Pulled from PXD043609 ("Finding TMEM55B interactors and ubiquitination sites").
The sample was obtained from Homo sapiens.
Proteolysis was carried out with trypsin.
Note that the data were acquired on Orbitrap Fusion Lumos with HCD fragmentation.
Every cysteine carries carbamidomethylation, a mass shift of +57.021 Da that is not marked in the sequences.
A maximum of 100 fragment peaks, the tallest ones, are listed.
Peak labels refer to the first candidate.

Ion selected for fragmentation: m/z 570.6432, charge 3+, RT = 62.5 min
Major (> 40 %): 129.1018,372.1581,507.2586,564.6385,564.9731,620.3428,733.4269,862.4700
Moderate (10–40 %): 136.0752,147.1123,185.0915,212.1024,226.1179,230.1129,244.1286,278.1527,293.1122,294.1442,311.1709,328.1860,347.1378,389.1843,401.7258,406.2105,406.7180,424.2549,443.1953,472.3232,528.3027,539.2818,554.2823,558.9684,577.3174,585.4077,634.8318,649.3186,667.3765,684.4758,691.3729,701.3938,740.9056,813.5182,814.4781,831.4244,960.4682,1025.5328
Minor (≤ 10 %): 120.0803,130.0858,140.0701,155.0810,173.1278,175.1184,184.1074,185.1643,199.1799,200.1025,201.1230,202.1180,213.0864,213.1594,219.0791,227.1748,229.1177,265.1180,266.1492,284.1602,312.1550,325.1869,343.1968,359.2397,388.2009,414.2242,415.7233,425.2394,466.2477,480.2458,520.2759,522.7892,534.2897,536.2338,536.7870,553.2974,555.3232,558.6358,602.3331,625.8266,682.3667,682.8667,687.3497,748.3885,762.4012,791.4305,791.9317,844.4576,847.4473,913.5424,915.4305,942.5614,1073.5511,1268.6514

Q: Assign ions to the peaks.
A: {"129.10": "y1-H2O", "130.09": "y1-NH3", "136.08": "imm. Y", "147.11": "y1", "173.13": "internal TV-CO", "185.16": "internal VL-CO", "199.18": "internal LL-CO", "201.12": "internal TV", "202.12": "a2", "212.10": "b2-H2O", "213.09": "b2-NH3", "213.16": "internal VL", "227.17": "internal LL", "229.12": "internal LD", "230.11": "b2", "244.13": "internal DK", "265.12": "internal YE-CO", "278.15": "y2", "293.11": "internal YE", "311.17": "b3-H2O", "312.16": "b3-NH3", "328.19": "internal VLD", "343.20": "b6++", "388.20": "y3-H2O", "389.18": "y3-NH3", "406.21": "y3", "415.72": "b7-H2O++", "424.25": "b4-H2O", "425.24": "b4-NH3", "480.25": "b8-H2O++", "507.26": "y4", "520.28": "internal LDKY", "534.29": "internal KYEL", "536.23": "internal DKYE", "536.79": "b9-H2O++", "539.28": "b5-H2O", "564.64": "precursor-H2O+++", "564.97": "precursor-H2O+++ isotope", "577.32": "y9++", "602.33": "b10++", "620.34": "y5", "625.83": "y10-H2O++", "634.83": "y10++", "667.38": "b6-H2O", "682.37": "y11-H2O++", "682.87": "y11-H2O++ isotope", "691.37": "y11++", "733.43": "y6", "740.91": "y12++", "791.43": "y13++", "791.93": "y13++ isotope", "831.42": "b7-NH3", "844.46": "y7-H2O", "862.47": "y7", "960.47": "b8-NH3", "1025.53": "y8", "1073.55": "b9-NH3", "1268.65": "y10"}

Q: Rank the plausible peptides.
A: QTVLDKYELLTQMK (confidence 99%)

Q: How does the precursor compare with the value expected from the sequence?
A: A theoretical m/z of 570.6429 puts the error at +0.5 ppm.

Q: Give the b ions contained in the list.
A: b2, b6 and b10.